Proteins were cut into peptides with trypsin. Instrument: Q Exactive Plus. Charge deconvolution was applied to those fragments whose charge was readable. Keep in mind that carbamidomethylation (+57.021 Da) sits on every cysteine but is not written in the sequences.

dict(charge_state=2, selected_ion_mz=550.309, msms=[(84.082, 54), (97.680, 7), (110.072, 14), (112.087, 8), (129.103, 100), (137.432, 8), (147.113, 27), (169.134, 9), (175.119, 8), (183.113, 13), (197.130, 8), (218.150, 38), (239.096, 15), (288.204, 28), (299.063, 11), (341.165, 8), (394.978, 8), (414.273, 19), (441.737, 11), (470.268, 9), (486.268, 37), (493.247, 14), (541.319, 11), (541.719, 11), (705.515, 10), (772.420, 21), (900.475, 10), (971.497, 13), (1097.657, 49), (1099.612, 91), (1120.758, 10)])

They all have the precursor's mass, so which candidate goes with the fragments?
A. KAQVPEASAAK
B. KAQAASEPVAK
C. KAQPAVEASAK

Best fit: B
The b and y ions that match come to 7 for A, 9 for B and 7 for C.

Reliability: confident, 99%
Assigned peaks:
| m/z | ion |
|---|---|
| 129.10 | y1-H2O |
| 1099.61 | prec |
| 84.08 | imm(K-NH3) |
| 218.15 | y2 |
| 486.27 | y10++ |
| 147.11 | y1 |
| 772.42 | y8 |
| 414.27 | y4 |
| 183.11 | b2-NH3 |
| 971.50 | y10 |
| 441.74 | b9++ |
| 900.48 | y9 |
| 470.27 | b5 |